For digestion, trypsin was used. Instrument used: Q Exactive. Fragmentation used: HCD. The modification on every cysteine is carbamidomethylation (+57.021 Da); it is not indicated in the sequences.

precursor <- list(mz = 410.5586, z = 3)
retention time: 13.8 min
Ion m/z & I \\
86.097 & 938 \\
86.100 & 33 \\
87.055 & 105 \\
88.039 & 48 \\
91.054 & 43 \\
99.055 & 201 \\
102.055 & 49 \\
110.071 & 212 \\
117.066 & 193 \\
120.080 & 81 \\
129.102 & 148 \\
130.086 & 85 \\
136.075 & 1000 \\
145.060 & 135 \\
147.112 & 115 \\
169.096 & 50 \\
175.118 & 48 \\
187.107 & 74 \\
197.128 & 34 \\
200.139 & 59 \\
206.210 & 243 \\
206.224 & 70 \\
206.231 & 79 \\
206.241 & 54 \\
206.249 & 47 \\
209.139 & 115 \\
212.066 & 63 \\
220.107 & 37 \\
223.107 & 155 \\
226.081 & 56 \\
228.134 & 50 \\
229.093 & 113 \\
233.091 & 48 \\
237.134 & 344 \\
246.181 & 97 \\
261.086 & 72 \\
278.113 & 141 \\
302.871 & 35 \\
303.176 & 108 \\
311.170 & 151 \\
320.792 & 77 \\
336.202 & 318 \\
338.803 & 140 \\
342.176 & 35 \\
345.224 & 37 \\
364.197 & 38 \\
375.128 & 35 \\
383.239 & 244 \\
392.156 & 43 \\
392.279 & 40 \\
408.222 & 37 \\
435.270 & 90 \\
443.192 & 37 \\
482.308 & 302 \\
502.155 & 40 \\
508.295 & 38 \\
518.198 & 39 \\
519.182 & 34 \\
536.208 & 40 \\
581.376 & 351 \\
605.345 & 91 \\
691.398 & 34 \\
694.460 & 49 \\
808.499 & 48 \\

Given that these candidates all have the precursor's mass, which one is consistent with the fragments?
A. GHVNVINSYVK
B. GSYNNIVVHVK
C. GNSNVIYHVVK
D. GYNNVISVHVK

Option B. Matched ions (b and y): 2 for A, 9 for B, 3 for C and 4 for D.

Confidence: secure
Annotation: imm L/I 86.10; imm N 87.06; imm H 110.07; a2 117.07; y1-H2O 129.10; y1-NH3 130.09; imm Y 136.08; b2 145.06; y1 147.11; int(NI-CO) 200.14; int(VH-CO) 209.14; int(NI) 228.13; int(NN) 229.09; int(VH) 237.13; y2 246.18; int(YN) 278.11; int(VVH) 336.20; int(NNI) 342.18; y3 383.24; int(YNN) 392.16; int(VVHV) 435.27; y4 482.31; b5-H2O 518.20; b5-NH3 519.18; b5 536.21; y5 581.38; y6 694.46; y7 808.50